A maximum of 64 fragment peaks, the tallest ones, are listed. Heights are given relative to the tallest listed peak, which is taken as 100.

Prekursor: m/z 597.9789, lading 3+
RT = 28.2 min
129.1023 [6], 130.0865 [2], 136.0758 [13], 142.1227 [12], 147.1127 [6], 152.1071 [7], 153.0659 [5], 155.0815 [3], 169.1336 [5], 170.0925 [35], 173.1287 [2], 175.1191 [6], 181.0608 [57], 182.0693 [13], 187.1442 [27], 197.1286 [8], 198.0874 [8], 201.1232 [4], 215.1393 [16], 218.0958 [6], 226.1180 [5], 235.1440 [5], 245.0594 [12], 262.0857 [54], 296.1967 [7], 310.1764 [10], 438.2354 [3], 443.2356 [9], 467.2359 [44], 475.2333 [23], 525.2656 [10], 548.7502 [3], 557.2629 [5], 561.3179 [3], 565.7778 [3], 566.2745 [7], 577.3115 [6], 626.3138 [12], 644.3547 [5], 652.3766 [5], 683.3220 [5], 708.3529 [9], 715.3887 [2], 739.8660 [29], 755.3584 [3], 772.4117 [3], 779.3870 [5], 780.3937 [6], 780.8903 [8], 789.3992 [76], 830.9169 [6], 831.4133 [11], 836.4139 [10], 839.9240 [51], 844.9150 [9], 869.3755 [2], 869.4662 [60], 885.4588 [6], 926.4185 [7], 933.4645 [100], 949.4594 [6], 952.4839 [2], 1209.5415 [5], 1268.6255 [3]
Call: LTVIRPADGNETSGAYK, probability 0.99
Modifications: none; Mass error: -0.8 ppm; Matched intensity: 36%; Backbone bonds with an ion: 12 of 16; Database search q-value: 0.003; Protein's organism: Synechocystis sp.; Precursor neutral mass: 1790.915 Da; Order not shown by the fragments: P6-D8, G9-N10, G14-A15
Marked peaks:
147.11  y1
310.18  y2
438.24  y4
525.27  y5
626.31  y6
755.36  y7
926.42  y9
1209.54  y12
683.32  y13++
739.87  y14++
789.40  y15++
839.92  y16++
215.14  b2
129.10  y1-H2O
130.09  y1-NH3
780.39  y15-H2O++
780.89  y15-NH3++
830.92  y16-H2O++
831.41  y16-NH3++
197.13  b2-H2O
296.20  b3-H2O
187.14  a2
136.08  imm Y

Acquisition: The biological material was derived from Synechocystis sp. PCC 6803 substr. GT-I. Sample details: strain: PCC 6803 substrain GT-I; material: cells; medium: BG-11; setting: turbidostat photobioreactor, artificial day-night light regime, 7% CO2. Digestion: trypsin. Note that the data were acquired on Q Exactive HF with HCD fragmentation.